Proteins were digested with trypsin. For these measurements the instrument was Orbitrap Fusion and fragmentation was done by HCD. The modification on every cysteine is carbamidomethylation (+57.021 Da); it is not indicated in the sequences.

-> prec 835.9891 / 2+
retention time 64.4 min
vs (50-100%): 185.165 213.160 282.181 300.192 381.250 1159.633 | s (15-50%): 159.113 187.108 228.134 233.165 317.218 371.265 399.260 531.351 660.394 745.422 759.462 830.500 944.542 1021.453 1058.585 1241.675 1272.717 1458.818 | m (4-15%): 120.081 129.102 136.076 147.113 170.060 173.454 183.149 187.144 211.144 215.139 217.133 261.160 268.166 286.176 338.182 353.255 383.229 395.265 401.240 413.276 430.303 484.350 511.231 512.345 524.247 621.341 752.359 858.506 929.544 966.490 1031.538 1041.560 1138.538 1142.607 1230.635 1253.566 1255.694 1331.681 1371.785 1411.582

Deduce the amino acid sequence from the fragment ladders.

Precursor m/z 835.9891 at 2+ works out to 1669.964 Da neutral mass.

y ions in order from the C-terminus, measured from water plus a proton (19.018):
y1 147.113: +128.095 = K
y3 317.218: +170.105 = possibly A + V, or G + L/I
y4 430.303: +113.085 = L/I
y5 531.351: +101.048 = T
y6 660.394: +129.043 = E
y7 759.462: +99.068 = V
y8 830.500: +71.038 = A
y9 944.542: +114.042 = N
y10 1058.585: +114.043 = N
y11 1159.633: +101.048 = T
y12 1272.717: +113.084 = L/I
y13 1371.785: +99.068 = V
y14 1458.818: +87.033 = S
Between the last y ion and the whole peptide (MH+): 212.15 = possibly L/I + V

We read the b series from the N-terminus, starting from a proton (1.007):
b2 213.160: +212.153 = possibly L/I + V
b3 300.192: +87.032 = S
b4 399.260: +99.068 = V
b5 512.345: +113.085 = L/I
b? 1241.675: +729.330 = an unassigned stretch

From these steps alone: [gap 212.153]SVLTNNAVETL[gap 170.105]K. Each L may be isoleucine.

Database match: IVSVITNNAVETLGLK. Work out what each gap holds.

IV accounts for the 212.153 gap (calc. 212.152).
GL accounts for the 170.105 gap (calc. 170.106).
Total: 1669.961 Da calculated, 1669.964 Da from the precursor.

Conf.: confident, 99%
Marked peaks:
* 129.10 = y1-H2O
* 147.11 = y1
* 159.11 = internal VS-CO
* 185.17 = a2
* 187.11 = internal VS
* 187.14 = internal IT-CO
* 213.16 = b2
* 215.14 = internal IT
* 268.17 = internal VSV-H2O
* 282.18 = b3-H2O
* 286.18 = internal VSV
* 300.19 = b3
* 317.22 = y3
* 371.27 = a4
* 381.25 = b4-H2O
* 399.26 = b4
* 401.24 = internal SVIT
* 413.28 = y4-NH3
* 430.30 = y4
* 484.35 = a5
* 512.35 = b5
* 531.35 = y5
* 660.39 = y6
* 759.46 = y7
* 830.50 = y8
* 944.54 = y9
* 1041.56 = y10-NH3
* 1058.59 = y10
* 1142.61 = y11-NH3
* 1159.63 = y11
* 1241.68 = b12
* 1255.69 = y12-NH3
* 1272.72 = y12
* 1371.79 = y13
* 1458.82 = y14